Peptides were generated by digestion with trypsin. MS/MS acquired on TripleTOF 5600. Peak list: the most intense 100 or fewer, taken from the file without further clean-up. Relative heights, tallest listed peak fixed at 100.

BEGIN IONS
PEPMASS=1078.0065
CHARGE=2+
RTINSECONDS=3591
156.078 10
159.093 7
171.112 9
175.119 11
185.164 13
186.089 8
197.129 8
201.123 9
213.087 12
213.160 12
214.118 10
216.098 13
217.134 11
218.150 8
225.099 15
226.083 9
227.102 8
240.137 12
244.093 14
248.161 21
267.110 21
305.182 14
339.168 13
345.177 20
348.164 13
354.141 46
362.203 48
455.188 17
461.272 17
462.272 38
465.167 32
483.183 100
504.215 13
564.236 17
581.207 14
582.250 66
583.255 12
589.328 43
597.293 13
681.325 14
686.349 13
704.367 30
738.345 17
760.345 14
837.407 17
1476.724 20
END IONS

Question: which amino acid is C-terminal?
Lysine, i.e. K.

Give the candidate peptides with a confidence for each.
TDHEVVGVIENMAYYESAK 0.99

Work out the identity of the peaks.
m/z 185.164: internal VI-CO
m/z 201.123: y2-NH3
m/z 213.160: internal VI
m/z 216.098: internal EN-CO
m/z 218.150: y2
m/z 226.083: internal EN-H2O
m/z 244.093: internal EN
m/z 267.110: internal HE
m/z 305.182: y3
m/z 354.141: b3
m/z 455.188: a4
m/z 465.167: b4-H2O
m/z 483.183: b4
m/z 564.236: b5-H2O
m/z 582.250: b5
m/z 583.255: b5 iso1
m/z 597.293: y5
m/z 681.325: b6
m/z 738.345: b7
m/z 760.345: y6
m/z 837.407: b8

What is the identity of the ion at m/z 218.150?
For m/z 218.150, the assignment is y2: the last 2 residues (AK), charge 1+.

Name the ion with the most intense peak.
mz=483.183; ion=b4; description=the first 4 residues (TDHE), charge 1+